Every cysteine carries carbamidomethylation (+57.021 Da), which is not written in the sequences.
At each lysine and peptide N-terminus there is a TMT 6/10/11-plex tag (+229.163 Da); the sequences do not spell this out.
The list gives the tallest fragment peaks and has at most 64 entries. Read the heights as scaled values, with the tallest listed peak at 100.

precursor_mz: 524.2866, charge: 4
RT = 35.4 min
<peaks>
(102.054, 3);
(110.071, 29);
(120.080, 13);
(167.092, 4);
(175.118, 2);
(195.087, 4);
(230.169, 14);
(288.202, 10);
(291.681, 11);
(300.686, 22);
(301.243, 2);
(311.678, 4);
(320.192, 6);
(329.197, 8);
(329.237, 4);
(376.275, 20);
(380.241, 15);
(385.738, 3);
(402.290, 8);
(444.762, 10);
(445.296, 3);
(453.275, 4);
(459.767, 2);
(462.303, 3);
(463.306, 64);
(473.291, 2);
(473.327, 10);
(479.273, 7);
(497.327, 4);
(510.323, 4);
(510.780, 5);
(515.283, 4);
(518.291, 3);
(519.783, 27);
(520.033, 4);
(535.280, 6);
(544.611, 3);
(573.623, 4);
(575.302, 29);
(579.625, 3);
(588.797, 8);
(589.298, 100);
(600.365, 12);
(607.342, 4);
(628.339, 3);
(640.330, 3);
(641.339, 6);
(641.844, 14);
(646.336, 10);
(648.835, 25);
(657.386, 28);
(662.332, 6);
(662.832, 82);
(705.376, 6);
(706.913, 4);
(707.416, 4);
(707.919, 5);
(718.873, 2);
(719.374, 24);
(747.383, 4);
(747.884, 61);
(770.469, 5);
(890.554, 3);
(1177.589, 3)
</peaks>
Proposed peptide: KGDECEFLGHSK
Reliability: confident, 99%
Chemical formula: C83[13C]12H151N20[15N]3O27S
Explained intensity: 73%
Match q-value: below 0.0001
Taxon: Felis catus
Precursor neutral mass: 2093.117 Da
Residues whose order the peaks leave open: K1-D3, C5-E6
Ion assignments: {"376.275": "y1", "463.306": "y2", "600.365": "y3", "300.686": "y3^2+", "657.386": "y4", "329.197": "y4^2+", "770.469": "y5", "385.738": "y5^2+", "380.241": "b3^2+", "444.762": "b4^2+", "1177.589": "b6", "589.298": "b6^2+", "662.832": "b7^2+", "719.374": "b8^2+", "747.884": "b9^2+", "544.611": "b10^3+", "573.623": "b11^3+", "445.296": "y2-H2O", "291.681": "y3-H2O^2+", "320.192": "y4-H2O^2+", "515.283": "y7-NH3^2+", "519.783": "precursor-H2O^4+", "520.033": "precursor-NH3^4+", "167.092": "internal GH-CO", "195.087": "internal GH", "102.054": "imm(E)", "110.071": "imm(H)", "120.080": "imm(F)", "230.169": "intact tag"}

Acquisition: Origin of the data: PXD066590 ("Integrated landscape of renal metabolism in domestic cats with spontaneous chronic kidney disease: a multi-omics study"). Species of origin: Felis catus. Conditions of this sample: material: kidney cortex. Proteolysis was carried out with trypsin. Note that the instrument was Orbitrap Fusion Lumos.